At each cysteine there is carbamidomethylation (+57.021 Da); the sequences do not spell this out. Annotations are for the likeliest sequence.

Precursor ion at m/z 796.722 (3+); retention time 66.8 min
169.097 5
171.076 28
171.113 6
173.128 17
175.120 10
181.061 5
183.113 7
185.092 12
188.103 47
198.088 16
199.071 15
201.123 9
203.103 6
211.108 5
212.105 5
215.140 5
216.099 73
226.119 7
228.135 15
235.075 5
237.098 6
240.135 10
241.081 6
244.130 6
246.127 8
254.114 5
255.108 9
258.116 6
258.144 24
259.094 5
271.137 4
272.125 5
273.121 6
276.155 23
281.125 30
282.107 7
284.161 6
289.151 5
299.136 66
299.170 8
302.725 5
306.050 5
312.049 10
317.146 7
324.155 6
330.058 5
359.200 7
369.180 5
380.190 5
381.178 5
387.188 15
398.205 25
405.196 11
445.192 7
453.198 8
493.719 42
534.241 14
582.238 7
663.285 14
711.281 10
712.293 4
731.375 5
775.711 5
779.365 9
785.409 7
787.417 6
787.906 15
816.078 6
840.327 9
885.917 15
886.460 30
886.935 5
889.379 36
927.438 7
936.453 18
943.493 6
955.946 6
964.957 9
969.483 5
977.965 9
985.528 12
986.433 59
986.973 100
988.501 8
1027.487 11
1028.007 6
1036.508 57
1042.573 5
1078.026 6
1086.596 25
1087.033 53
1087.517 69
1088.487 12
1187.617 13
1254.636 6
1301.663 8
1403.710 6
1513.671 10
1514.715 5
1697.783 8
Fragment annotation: y2 276.155, y3 405.196, y3²⁺ 203.103, y4 534.241, y5 663.285, y7 889.379, y7²⁺ 445.192, y8 986.433, y8²⁺ 493.719, y13 1513.671, y15²⁺ 885.917, y16²⁺ 936.453, y17²⁺ 986.973, y18²⁺ 1036.508, y19²⁺ 1087.033, b2 216.099, b3 317.146, b12 1301.663, y2-H2O 258.144, y3-H2O 387.188, y16-H2O²⁺ 927.438, y17-H2O²⁺ 977.965, y18-H2O²⁺ 1027.487, y18-NH3²⁺ 1028.007, y19-H2O²⁺ 1078.026, b2-H2O 198.088, b2-NH3 199.071, b3-H2O 299.136, b4-H2O 398.205, a2 188.103, a3 289.151, internal TV-CO 173.128, internal TV-H2O 183.113, internal TV 201.123, internal TL 215.140, internal EE-H2O 241.081, internal EE 259.094, internal PPE 324.155, internal PPEE 453.198, internal PPEEE 582.238, internal PPEEEE 711.281
Shortlist:
1) NTTVTTTRPTLDTPPEEEEEK: 99%
Monoisotopic mass: 2387.1340 Da | Share of listed intensity explained: 61% | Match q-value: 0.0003 | From protein: Sodium-dependent transporter snf-5 (snf-5, G5EBM5) | Protein's organism: Caenorhabditis elegans | Observed mass: 2387.144 Da

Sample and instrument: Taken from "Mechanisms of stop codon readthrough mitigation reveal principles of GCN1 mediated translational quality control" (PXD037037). Species in the dataset: Caenorhabditis elegans and Homo sapiens. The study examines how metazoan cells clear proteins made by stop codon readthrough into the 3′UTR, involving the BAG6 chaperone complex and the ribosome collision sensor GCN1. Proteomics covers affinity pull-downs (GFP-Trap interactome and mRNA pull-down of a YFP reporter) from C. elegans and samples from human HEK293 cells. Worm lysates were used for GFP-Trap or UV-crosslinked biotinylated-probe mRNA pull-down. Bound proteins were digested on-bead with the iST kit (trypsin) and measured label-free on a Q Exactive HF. Digestion of the proteins employed trypsin. Note that the data were acquired on Q Exactive HF with HCD fragmentation.